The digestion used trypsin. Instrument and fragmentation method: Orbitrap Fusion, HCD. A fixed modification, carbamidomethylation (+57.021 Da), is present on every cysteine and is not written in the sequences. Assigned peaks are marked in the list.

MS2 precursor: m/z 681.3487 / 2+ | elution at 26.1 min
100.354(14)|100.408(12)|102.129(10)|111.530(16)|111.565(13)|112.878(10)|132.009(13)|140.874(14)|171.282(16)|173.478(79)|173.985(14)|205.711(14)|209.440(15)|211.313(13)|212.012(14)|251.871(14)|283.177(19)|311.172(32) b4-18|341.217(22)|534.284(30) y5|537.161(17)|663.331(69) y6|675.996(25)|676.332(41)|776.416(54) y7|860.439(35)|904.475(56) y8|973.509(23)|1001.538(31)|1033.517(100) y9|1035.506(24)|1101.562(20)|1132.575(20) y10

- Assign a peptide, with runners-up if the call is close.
  GATVEQLESQTAK
Certainty: firm, 99%

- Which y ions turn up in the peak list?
  y5, y6, y7, y8, y9 and y10.